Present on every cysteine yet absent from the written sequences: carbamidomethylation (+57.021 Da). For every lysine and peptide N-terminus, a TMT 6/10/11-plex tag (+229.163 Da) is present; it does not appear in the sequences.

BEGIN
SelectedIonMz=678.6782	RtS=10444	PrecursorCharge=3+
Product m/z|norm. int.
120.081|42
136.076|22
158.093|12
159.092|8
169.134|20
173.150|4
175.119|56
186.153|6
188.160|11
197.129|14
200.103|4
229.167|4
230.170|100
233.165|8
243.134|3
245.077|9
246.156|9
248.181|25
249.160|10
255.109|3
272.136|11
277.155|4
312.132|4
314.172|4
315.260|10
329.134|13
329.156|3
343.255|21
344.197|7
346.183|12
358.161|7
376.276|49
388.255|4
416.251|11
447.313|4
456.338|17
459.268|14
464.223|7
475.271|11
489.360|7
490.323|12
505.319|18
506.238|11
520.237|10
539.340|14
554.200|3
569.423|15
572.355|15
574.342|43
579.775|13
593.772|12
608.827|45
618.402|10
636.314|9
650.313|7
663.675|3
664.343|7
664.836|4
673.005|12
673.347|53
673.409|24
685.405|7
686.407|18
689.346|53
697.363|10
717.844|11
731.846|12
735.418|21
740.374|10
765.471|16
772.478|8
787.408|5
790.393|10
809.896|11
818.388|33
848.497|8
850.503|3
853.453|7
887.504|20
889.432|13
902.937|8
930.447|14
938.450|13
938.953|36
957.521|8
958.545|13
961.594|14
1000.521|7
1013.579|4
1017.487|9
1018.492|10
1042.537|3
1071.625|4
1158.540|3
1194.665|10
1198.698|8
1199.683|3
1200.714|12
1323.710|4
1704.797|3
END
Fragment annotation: none
Top hit: none found
Measured neutral mass: 2033.013 Da

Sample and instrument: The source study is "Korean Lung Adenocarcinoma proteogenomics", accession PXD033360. This one is from Homo sapiens. Sample conditions: material: lung tissue; clinical group: never-smoker lung adenocarcinoma without EGFR or ALK alteration; extract: tryptic peptides, high-pH reversed-phase fraction, global proteome; fraction: 7. The protease here was trypsin. Instrument: Q Exactive; fragmentation: HCD.